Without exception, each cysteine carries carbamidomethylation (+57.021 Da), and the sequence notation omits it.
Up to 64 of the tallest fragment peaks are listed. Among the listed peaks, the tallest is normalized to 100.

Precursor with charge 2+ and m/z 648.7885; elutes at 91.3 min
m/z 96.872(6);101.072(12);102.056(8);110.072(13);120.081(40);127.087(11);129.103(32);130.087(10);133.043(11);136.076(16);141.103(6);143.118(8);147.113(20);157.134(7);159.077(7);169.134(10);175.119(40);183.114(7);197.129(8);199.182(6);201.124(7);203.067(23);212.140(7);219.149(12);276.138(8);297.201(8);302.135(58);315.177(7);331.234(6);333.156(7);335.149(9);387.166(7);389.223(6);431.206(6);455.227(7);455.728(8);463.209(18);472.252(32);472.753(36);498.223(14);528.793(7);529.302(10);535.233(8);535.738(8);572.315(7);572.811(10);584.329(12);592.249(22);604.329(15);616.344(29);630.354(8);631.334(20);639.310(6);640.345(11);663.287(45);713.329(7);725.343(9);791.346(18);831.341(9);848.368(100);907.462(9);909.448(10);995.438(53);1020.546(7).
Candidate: SDVFGQAEQCR
Est. probability: 99%
Could also be: none found
Chemical formula: C52H81N17O20S; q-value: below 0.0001; Precursor neutral mass: 1295.562 Da; Order taken from the database: S1-D2
Ion assignments:
848.368	y7
302.135	b3
995.438	y8
663.287	y5
120.081	imm(F)
175.119	y1
203.067	b2
592.249	y4
791.346	y6
463.209	y3
498.223	y8(2+)
101.072	imm(Q)
133.043	imm(C(cam))
335.149	y2
831.341	y7-17
102.056	imm(E)
333.156	int FGQ

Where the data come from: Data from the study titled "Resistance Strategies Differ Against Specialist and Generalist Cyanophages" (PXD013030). Recorded for this sample: organism: Synechococcus; treatment: cyanophage infection. Cleaved with trypsin. Peptides were fragmented with HCD and the spectra were recorded on Q Exactive.